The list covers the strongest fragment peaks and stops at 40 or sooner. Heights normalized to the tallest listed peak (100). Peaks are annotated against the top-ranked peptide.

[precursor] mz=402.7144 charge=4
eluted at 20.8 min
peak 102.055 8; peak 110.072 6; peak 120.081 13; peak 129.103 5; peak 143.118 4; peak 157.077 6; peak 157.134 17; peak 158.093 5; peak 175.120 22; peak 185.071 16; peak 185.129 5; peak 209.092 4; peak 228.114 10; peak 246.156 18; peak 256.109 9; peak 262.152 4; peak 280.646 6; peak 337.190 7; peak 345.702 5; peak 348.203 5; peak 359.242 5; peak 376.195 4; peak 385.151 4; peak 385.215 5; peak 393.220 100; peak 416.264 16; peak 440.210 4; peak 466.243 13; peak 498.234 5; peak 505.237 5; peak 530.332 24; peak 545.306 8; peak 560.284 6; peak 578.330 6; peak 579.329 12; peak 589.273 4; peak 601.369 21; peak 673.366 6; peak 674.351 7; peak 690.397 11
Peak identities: [(175.120, "y1"), (246.156, "y2"), (359.242, "y3"), (416.264, "y4"), (545.306, "y5"), (674.351, "y6"), (185.129, "b2"), (158.093, "y1-17"), (157.134, "a2"), (102.055, "imm(E)"), (110.072, "imm(H)"), (120.081, "imm(F)")]
Likeliest peptide: ALGGHIHTFEEGLAR (99%)
PTMs: none; Molecular formula: C71H110N22O21; Precursor mass error: +4.3 ppm; Matched intensity: 29%; Cleavages seen: 7 of 14; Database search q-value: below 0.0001; Source protein: Metallo-beta-lactamase family protein (DVU_2310, Q729P0); Protein's organism: Nitratidesulfovibrio vulgaris; Stretches of unproven order: A1-L2, G3-F9

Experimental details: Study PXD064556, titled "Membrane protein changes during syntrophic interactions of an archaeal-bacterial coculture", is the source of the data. Species listed for the study: Nitratidesulfovibrio vulgaris str. Hildenborough and Methanococcus maripaludis S2. The sample: material: whole cells; medium: CCMA medium, anaerobic, 37 °C; time: stationary phase. For digestion, trypsin was used. Spectra from Orbitrap Exploris 480, fragmentation method HCD.